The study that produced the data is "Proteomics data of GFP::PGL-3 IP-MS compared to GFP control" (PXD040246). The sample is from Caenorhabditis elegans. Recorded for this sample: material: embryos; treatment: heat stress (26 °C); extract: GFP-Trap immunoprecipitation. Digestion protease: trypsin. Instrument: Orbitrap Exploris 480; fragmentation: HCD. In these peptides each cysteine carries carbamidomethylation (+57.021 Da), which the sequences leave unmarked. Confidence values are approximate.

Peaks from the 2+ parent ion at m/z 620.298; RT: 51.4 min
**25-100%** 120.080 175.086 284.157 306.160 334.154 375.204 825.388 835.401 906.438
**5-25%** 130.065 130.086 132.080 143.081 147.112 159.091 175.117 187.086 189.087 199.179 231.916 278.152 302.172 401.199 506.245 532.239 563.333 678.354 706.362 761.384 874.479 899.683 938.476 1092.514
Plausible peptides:
* FWAESIMPMK (prob. 0.99)
Elemental formula: C58H86N12O14S2
Monoisotopic mass: 1238.5828 Da
Matched intensity: 61%
Cleavages seen: 8 of 9
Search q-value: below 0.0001
Protein match: Transcription termination factor 2 (CELE_T23H2.3, P91494)
Protein positions: 612-621
Protein's organism: Caenorhabditis elegans
Precursor neutral mass: 1238.581 Da
What each peak is: 147.112 -> y1, 278.152 -> y2, 375.204 -> y3, 506.245 -> y4, 706.362 -> y6, 835.401 -> y7, 906.438 -> y8, 1092.514 -> y9, 334.154 -> b2, 130.086 -> y1-NH3, 306.160 -> a2, 401.199 -> AESI internal, 120.080 -> imm. F, 159.091 -> imm. W